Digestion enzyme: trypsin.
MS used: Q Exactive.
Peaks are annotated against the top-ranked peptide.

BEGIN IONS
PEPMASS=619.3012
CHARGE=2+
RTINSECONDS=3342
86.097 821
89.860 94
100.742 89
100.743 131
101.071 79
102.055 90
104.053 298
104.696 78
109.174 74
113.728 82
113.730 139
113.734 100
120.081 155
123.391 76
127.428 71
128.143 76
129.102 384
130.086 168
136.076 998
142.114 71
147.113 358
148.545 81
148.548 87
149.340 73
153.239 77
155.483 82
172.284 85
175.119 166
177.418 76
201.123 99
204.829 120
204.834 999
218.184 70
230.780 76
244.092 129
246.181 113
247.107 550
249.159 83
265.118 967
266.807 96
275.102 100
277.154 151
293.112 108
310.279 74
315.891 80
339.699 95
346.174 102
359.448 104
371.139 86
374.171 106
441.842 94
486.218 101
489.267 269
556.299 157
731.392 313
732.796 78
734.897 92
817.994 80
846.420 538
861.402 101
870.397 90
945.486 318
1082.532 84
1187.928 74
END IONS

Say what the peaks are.
147.113 (y(1) +K); 246.181 (y(2) +V); 489.267 (y(4) +NE); 731.392 (y(6) +IE); 846.420 (y(7) +D); 945.486 (y(8) +V); 293.112 (b(2) +EY); 129.102 (y(1)-18); 130.086 (y(1)-17); 275.102 (b(2)-18); 374.171 (b(3)-18); 102.055 (a(1)); 265.118 (a(2)); 244.092 (int(EN)); 486.218 (int(IENE)); 86.097 (imm(L/I)); 136.076 (imm(Y))

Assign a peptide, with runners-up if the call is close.
1. EYVDIENEVK (99%)

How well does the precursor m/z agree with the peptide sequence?
m/z (calc) = 619.3010; error = +0.4 ppm.

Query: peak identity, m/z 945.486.
m/z 945.486 represents y(8), namely the last 8 residues (VDIENEVK), charge 1+.

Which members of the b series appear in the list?
b2.